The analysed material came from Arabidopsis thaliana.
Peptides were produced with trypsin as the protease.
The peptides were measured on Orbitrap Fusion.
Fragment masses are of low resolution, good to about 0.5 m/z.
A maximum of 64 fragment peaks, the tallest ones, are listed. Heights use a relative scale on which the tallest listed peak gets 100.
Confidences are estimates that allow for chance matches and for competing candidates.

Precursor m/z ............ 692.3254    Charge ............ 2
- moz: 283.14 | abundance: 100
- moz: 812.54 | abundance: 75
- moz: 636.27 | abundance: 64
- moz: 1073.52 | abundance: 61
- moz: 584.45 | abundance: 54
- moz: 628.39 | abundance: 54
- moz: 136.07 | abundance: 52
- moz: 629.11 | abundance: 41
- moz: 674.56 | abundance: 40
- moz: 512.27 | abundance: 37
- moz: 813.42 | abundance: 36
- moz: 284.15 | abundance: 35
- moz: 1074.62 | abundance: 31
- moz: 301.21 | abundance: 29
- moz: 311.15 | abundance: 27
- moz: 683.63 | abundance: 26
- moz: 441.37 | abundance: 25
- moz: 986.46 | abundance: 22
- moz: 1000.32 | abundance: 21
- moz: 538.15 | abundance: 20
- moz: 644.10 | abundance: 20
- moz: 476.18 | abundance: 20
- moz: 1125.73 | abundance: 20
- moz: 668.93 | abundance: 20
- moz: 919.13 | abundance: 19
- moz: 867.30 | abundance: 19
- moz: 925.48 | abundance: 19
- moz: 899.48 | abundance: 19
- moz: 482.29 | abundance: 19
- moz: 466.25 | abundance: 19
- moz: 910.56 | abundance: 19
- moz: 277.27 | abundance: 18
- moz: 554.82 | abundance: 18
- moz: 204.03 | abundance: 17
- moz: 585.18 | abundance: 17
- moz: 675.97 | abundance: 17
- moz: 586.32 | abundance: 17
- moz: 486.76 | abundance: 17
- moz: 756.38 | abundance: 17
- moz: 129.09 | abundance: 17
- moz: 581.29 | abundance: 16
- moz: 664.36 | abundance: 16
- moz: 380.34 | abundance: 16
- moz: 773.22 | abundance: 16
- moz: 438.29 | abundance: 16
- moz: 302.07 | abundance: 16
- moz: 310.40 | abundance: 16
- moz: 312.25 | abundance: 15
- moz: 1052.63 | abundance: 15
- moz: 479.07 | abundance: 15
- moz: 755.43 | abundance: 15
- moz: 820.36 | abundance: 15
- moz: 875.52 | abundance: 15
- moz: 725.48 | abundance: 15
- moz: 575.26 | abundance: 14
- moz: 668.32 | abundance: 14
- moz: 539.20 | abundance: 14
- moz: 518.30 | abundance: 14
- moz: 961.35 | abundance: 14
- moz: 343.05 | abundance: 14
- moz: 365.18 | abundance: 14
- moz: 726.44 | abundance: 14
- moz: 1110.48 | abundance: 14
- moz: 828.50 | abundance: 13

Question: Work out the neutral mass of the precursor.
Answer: 1382.636 Da = 2 × (m/z − 1.00728).

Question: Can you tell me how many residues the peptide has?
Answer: A total of 13 residues.

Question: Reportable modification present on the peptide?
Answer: The answer is no.

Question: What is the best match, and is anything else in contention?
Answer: YFSSSPSPTEPGK 0.99

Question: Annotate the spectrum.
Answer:
| m/z | ion |
|---|---|
| 204.03 | y2 |
| 301.21 | y3 |
| 628.39 | y6 |
| 812.54 | y8 |
| 899.48 | y9 |
| 986.46 | y10 |
| 1073.52 | y11 |
| 311.15 | b2 |
| 756.38 | b7 |
| 129.09 | y1-H2O |
| 283.14 | a2 |
| 683.63 | prec-H2O++ |
| 813.42 | y8 iso1 |
| 1074.62 | y11 iso1 |

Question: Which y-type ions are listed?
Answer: y2, y3, y6, y8, y9, y10 and y11.